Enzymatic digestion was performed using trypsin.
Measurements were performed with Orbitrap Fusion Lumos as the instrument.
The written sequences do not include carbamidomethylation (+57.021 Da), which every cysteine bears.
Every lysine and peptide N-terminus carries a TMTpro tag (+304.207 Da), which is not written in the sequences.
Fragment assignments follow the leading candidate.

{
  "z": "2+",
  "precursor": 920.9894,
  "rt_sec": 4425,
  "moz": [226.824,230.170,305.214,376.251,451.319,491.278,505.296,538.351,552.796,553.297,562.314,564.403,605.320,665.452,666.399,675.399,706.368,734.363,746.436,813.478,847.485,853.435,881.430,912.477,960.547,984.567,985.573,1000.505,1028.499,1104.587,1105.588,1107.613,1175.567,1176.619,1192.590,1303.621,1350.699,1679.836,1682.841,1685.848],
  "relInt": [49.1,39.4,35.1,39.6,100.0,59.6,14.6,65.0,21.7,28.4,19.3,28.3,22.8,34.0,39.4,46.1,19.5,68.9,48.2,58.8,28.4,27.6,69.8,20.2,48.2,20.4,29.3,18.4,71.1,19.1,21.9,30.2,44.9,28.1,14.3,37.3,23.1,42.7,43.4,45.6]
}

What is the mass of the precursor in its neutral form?
1839.964 Da, calculated as (m/z − 1.00728) × 2.

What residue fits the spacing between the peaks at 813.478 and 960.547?
Taking the difference yields 147.069, in agreement with phenylalanine (F), residue mass 147.068.

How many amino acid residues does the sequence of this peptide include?
The peptide is 10 residues long.

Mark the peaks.
451.319 y1 | 1028.499 b6 | 881.430 b5 | 734.363 b4 | 538.351 y2 | 491.278 b2 | 813.478 y4 | 960.547 y5 | 1175.567 b7 | 376.251 b1 | 1303.621 b8 | 305.214 cleaved tag | 1107.613 y6 | 853.435 a5 | 1350.699 y8 | 605.320 b3 | 912.477 p-NH3++ | 706.368 a4 | 1000.505 a6

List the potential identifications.
ADNEFFFQSK (almost certain, 99%)